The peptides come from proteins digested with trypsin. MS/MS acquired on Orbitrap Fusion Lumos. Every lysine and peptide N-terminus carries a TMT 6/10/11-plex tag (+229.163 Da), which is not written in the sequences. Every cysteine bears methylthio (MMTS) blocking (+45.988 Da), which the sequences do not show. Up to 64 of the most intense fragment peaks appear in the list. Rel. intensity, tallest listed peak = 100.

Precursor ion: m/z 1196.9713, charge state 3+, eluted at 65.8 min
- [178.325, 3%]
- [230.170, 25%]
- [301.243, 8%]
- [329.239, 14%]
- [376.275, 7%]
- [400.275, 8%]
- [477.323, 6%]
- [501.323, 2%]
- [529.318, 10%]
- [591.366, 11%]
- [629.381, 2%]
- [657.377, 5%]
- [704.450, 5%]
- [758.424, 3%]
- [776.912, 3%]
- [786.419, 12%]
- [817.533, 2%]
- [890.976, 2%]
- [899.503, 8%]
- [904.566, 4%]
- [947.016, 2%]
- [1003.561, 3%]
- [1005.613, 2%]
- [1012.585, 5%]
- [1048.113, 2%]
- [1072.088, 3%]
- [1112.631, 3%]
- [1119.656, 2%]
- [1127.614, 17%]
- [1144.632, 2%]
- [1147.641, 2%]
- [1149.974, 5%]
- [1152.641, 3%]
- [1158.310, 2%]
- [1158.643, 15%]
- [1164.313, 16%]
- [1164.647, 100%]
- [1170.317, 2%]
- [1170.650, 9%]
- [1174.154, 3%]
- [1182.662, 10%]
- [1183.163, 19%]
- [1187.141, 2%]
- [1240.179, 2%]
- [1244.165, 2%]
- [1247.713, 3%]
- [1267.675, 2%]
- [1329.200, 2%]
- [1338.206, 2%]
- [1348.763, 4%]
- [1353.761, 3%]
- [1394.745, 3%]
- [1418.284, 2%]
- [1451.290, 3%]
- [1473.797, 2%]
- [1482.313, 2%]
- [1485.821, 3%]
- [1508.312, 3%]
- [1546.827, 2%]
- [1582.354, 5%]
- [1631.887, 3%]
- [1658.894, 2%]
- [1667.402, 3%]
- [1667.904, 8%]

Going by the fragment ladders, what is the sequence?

Precursor record: m/z 1196.9713 | charge 3+ | neutral mass 3587.892 Da.

Take water plus a proton (19.018) as the start and read the y series from the C-terminus:
y1 376.275: +357.257 = K(+229.16)
y2 477.323: +101.048 = T
y3 591.366: +114.043 = N
y4 704.450: +113.084 = L/I
y5 817.533: +113.083 = L/I
y6 904.566: +87.033 = S
y7 1005.613: +101.047 = T
y8 1119.656: +114.043 = N
y9 1247.713: +128.057 = Q
y10 1348.763: +101.050 = T
y11 1485.821: +137.058 = H
Last y ion to whole peptide (MH+): 2103.08 = a gap of unknown composition

Reading the b ions from the N-terminus, with a proton (1.007) as the start:
b1 329.239: +328.232 = V with the terminal +229.16
b2 400.275: +71.036 = A
b3 529.318: +129.043 = E
b4 657.377: +128.059 = Q
b5 786.419: +129.042 = E
b6 899.503: +113.084 = L/I
b7 1012.585: +113.082 = L/I
b8 1127.614: +115.029 = D

Joining the ladders at b 1127.614 and y 1485.821: 976.47 = a gap of unknown composition

Partial sequence: VAEQELLD[gap 976.47]HTQNTSLLNTK. Read L as L or I.

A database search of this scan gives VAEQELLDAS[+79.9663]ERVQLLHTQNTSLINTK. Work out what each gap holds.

976.47 Da is AS[+79.9663]ERVQLL, whose residues add up to 976.474.
The whole peptide comes to 3587.897 Da, against 3587.892 measured.

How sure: near certain
Marked peaks: y(1) = 376.275, y(2) = 477.323, y(3) = 591.366, y(4) = 704.450, y(5) = 817.533, y(6) = 904.566, y(7) = 1005.613, y(8) = 1119.656, y(9) = 1247.713, y(10) = 1348.763, y(11) = 1485.821, y(16)(2+) = 1048.113, y(17)(2+) = 1112.631, b(1) = 329.239, b(2) = 400.275, b(3) = 529.318, b(4) = 657.377, b(5) = 786.419, b(6) = 899.503, b(7) = 1012.585, b(8) = 1127.614, y(19)-H3PO4(2+) = 1182.662, y(20)-H3PO4(2+) = 1240.179, b(10)-H3PO4 = 1267.675, b(12)-H3PO4(2+) = 776.912, b(15)-H3PO4(2+) = 947.016, b(16)-H3PO4(2+) = 1003.561, b(17)-H3PO4(2+) = 1072.088, a(1) = 301.243, a(3) = 501.323, a(4) = 629.381, a(5) = 758.424, prec-H3PO4(3+) = 1164.313, intact tag = 230.170, y(19)-H3PO4(2+) M+1 = 1183.163